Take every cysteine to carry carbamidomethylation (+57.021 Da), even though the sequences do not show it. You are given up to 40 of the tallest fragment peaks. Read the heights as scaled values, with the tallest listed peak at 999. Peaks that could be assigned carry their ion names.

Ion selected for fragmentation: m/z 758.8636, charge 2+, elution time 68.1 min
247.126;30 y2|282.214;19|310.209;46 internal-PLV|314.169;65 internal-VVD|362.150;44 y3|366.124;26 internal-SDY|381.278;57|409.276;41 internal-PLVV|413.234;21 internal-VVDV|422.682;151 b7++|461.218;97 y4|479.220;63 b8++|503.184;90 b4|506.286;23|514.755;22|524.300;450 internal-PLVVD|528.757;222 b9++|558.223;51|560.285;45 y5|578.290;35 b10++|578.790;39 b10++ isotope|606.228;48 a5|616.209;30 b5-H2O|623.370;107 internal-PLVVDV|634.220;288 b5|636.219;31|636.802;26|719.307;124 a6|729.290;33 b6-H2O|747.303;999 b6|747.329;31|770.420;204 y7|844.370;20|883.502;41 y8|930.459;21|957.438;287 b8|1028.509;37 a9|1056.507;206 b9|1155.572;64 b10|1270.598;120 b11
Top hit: HSDYMIPLVVDVE, 99%
Formula: C68H105N15O22S
Calculated monoisotopic mass: 1515.7279 Da
Intensity explained: 93%
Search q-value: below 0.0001
Neutral mass: 1515.713 Da
Order taken from the database: H1-Y4, V12-E13

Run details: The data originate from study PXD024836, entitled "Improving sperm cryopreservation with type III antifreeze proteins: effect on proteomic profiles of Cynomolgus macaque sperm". Recorded for this sample: organism: Macaca fascicularis; material: sperm. Proteins were cut into peptides with trypsin. The instrument used was timsTOF Pro.